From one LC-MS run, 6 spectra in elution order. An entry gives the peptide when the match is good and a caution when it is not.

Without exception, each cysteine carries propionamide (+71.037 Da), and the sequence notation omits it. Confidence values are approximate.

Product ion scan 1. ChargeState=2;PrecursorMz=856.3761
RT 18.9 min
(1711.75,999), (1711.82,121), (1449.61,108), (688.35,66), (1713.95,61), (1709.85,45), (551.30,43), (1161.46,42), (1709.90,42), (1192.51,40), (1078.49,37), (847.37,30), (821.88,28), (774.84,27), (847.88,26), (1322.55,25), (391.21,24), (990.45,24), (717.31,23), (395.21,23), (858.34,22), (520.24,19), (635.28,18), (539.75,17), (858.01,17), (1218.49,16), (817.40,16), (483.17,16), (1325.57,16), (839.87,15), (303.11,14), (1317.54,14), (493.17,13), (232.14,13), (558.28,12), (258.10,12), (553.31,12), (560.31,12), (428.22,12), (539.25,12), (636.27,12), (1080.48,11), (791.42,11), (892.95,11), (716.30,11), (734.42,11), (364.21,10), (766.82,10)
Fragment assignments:
y2	232.14
y3	395.21
y5	551.30
y6	688.35
y8	990.45
y9 2+	539.25
y10	1192.51
y12	1449.61
y13 2+	774.84
b4	520.24
b5	635.28
b9	1161.46
b10	1218.49
b11	1317.54
y12-H2O 2+	716.30
prec-H2O 2+	847.37
prec	1711.75
Peptide matches:
1. YVQEDSCQHGVYGR (very strong)
Modifications: only the fixed ones
Intensity explained: 68%
From protein: Myotubularin-related protein 12 (MTMR12, Q9C0I1)
Protein positions: 61-74
Observed mass: 1710.738 Da

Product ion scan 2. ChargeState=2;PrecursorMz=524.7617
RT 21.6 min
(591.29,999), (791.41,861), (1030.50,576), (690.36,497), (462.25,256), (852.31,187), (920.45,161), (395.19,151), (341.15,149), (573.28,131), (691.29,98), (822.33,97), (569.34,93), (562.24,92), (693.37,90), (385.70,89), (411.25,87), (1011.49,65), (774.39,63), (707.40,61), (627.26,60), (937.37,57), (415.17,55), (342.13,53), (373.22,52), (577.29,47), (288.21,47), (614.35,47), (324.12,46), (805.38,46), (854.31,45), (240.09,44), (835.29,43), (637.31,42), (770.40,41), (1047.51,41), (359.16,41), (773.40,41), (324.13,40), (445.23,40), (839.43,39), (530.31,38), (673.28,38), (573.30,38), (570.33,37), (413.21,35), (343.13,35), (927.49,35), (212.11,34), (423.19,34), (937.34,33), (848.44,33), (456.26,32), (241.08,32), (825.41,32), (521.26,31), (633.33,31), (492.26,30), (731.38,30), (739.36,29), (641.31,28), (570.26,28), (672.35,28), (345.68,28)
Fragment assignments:
y2	288.21
y3	462.25
y4	591.29
y5	690.36
y5 2+	345.68
y6	791.41
y7	920.45
b3	359.16
y3-NH3	445.23
y4-H2O	573.28
y5-H2O	672.35
y6-H2O	773.40
b2-NH3	241.08
b3-H2O	341.15
Peptide matches:
1. QETVECLR (very strong)
Modifications: only the fixed ones
Intensity explained: 51%
From protein: Calcium/calmodulin-dependent protein kinase type II subunit gamma (CAMK2G, Q13555)
Protein positions: 285-292
Observed mass: 1047.509 Da

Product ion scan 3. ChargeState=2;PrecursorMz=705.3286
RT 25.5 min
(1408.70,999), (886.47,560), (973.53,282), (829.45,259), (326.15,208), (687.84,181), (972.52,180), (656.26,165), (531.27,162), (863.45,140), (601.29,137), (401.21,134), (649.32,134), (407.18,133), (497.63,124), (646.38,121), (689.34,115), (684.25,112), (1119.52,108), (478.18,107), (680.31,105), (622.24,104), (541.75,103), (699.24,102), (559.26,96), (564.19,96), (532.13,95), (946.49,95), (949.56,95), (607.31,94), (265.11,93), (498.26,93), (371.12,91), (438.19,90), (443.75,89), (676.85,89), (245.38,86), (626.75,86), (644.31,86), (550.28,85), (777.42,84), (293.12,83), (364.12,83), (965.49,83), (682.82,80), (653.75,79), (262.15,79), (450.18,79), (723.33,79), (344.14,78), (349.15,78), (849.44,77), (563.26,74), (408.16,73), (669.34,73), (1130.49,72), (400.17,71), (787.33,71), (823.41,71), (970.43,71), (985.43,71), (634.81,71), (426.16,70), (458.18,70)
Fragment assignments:
y2	262.15
y8	829.45
y9	886.47
y9 2+	443.75
y11 2+	559.26
b2	293.12
b11-H2O	1130.49
Peptide matches:
1. EYGCGPSGQVVSR (strong)
Modifications: only the fixed ones
Intensity explained: 15%
From protein: Testis-specific Y-encoded-like protein 5 (TSPYL5, Q86VY4)
Protein positions: 312-324
Observed mass: 1408.643 Da

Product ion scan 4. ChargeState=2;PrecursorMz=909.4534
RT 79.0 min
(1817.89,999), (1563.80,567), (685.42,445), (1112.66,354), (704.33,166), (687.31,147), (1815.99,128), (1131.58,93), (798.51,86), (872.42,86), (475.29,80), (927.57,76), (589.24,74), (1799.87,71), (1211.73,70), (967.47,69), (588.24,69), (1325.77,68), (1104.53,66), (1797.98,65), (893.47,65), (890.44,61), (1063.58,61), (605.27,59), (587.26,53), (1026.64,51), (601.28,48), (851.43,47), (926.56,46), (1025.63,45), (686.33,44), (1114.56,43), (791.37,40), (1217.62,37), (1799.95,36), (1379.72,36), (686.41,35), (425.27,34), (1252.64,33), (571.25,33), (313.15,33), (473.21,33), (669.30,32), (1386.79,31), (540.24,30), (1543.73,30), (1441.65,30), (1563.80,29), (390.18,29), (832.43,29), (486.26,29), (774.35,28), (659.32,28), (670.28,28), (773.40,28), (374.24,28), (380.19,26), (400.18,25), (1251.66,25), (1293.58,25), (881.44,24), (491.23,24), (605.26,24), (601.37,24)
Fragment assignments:
y8	967.47
y9	1104.53
y10	1217.62
b5	486.26
b6	601.28
b8	851.43
b14	1543.73
prec	1817.89
Peptide matches:
1. ASIVDDIHSTFDELQK (strong)
Modifications: none
Intensity explained: 25%
From protein: Tripartite motif-containing protein 2 (TRIM2, Q9C040)
Protein positions: 198-213
Observed mass: 1816.892 Da

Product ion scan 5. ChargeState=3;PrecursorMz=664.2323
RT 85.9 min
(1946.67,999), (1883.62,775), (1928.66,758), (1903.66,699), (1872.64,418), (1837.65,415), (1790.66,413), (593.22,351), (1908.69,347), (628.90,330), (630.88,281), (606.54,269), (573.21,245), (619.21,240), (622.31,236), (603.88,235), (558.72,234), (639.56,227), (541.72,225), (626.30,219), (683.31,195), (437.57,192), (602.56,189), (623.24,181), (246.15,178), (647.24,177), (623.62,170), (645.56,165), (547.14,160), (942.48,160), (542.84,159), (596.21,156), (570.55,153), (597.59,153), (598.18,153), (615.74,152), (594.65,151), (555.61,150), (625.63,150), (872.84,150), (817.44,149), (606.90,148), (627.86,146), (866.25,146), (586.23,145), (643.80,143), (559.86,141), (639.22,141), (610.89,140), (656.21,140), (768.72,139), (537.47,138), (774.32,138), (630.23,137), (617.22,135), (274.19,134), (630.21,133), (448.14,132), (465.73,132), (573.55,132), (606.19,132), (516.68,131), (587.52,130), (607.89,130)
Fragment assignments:
y14	1903.66
Peptide matches:
1. SCM[Oxidation]DCSASYCNECFK (weak)
Observed mass: 1989.675 Da

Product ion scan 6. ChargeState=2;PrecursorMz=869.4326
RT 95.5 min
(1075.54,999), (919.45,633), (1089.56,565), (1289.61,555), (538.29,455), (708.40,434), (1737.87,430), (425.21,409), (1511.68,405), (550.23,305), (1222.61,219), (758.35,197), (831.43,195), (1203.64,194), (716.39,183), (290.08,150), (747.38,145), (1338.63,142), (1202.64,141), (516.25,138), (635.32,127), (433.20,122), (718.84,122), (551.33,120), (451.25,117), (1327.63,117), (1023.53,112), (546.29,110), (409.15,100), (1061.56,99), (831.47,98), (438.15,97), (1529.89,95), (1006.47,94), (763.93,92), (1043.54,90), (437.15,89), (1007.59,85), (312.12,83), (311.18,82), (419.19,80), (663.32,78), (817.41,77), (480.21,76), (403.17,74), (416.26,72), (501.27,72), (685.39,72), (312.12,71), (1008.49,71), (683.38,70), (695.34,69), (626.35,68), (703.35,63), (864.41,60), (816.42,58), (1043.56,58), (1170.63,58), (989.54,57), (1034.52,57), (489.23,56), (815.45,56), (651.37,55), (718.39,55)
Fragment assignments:
y3	433.20
y4	546.29
y6	716.39
y7	831.43
y9	1075.54
y10	1222.61
y12	1511.68
b4	516.25
b5	663.32
a5	635.32
internal CDF	437.15
internal ICDF	550.23
Peptide matches:
1. LICDFPFDGLLEER (very strong)
Modifications: only the fixed ones
Intensity explained: 28%
From protein: Vam6/Vps39-like protein (VPS39, Q96JC1)
Protein positions: 679-692
Observed mass: 1736.851 Da
Likely also present: IVVQGEPGDDFYIITEGTASVLQR/3 at m/z 869.79, with y3 416.26, b6 626.35, y8 831.47, y10 1061.56

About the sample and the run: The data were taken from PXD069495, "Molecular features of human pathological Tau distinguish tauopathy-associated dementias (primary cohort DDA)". organism=Homo sapiens. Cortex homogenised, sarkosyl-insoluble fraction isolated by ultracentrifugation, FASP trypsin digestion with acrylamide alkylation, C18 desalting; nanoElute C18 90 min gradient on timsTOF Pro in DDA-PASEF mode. Sample conditions: material: cerebral cortex; clinical group: chronic traumatic encephalopathy; extract: sarkosyl-insoluble fraction. Digestion enzyme: trypsin. These spectra were measured on timsTOF Pro.